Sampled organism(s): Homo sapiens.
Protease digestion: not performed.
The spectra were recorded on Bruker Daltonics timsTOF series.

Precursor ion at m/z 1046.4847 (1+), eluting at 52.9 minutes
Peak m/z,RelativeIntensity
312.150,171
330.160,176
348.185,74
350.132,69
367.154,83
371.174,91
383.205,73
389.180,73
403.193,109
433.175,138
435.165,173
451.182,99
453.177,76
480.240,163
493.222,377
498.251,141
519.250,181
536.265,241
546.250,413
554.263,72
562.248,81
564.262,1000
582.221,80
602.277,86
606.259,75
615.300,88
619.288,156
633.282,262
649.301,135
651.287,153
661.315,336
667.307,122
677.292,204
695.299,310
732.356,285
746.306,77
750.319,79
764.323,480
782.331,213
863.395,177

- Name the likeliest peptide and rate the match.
  * DTIYAMSVF	0.99

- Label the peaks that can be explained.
  - b3, 330.160
- internal IYA, 348.185
- internal AMSV, 389.180
- internal YAMS, 453.177
- b4, 493.222
- a5, 536.265
- b5-H2O, 546.250
- y5, 554.263
- b5, 564.262
- a6, 667.307
- b6-H2O, 677.292
- b6, 695.299
- b7-H2O, 764.323
- b7, 782.331
- b8-H2O, 863.395

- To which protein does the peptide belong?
  Phosphatidylinositol N-acetylglucosaminyltransferase subunit C (PIGC, Q92535), residues 147 to 155.

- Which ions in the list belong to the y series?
  y5.

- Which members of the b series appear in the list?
  b3, b4, b5, b6 and b7.

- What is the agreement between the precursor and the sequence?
  Computed m/z 1046.4863, giving -1.5 ppm error.